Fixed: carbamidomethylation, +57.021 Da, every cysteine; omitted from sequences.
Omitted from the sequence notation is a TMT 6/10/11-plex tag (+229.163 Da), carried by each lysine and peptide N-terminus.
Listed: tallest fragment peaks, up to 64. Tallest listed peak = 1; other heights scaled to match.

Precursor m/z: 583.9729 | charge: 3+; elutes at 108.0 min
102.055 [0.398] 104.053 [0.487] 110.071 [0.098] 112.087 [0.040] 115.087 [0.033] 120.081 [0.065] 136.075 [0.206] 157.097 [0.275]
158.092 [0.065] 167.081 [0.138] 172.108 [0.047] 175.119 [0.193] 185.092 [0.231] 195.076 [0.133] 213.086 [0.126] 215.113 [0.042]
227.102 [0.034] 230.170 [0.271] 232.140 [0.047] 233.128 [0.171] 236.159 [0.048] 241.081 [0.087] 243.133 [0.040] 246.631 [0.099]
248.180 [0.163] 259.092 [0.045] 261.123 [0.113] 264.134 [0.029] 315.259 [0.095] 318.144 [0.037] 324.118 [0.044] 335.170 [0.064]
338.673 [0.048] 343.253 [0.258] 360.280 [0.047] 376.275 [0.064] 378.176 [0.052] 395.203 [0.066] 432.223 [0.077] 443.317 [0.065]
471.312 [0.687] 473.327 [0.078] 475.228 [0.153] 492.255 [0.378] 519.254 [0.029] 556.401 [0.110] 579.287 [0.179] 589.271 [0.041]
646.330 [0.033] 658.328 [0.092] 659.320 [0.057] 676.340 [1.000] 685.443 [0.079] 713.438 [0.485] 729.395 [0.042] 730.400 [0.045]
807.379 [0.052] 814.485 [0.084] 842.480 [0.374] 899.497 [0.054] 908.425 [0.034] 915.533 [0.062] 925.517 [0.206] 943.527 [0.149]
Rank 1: LQLEETMPSPYGR
How sure: 99%
Alternatives: -
Mods: only the fixed ones
Molecular formula: C74[13C]4H125N18[15N]O24S
Mass error: -0.1 ppm
Intensity explained: 84%
Protein match: DNA topoisomerase 2-beta (Top2b, Q64511)
Protein positions: 1216-1228
Protein's organism: Mus musculus
Neutral mass: 1748.897 Da
Fragment ions: y(6) at 676.340, b(2) at 471.312, imm(M) at 104.053, b(4) at 713.438, imm(E) at 102.055, y(4) at 492.255, b(5) at 842.480, PS-CO internal at 157.097, intact tag at 230.170, b(1) at 343.253, PS internal at 185.092, imm(Y) at 136.075, b(6)-H2O at 925.517, y(1) at 175.119, y(5) at 579.287, PY-CO internal at 233.128, y(4)-NH3 at 475.228, b(6) at 943.527, PS-H2O internal at 167.081, PY internal at 261.123, a(3) at 556.401, y(4)²⁺ at 246.631, a(1) at 315.259, y(6)-H2O at 658.328, EE-H2O internal at 241.081, a(5) at 814.485, a(4) at 685.443, y(3) at 395.203, y(1)-NH3 at 158.092, a(2) at 443.317, a(6) at 915.533, y(7) at 807.379, y(3)-NH3 at 378.176, y(6)²⁺ at 338.673, y(2) at 232.140, EE internal at 259.092, y(2)-NH3 at 215.113, imm(R-NH3) at 112.087, LE internal at 243.133, PYG internal at 318.144, y(8) at 908.425

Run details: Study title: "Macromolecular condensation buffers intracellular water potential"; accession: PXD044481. Sample source (organism): Mus musculus. The sample: material: primary lung fibroblasts; tmt channels: control, hypoosmotic, hyperosmotic, low temperature, high temperature (duplicates) mixed in one run. The digest was prepared with trypsin. The spectra come from Q Exactive, and fragmentation was by HCD.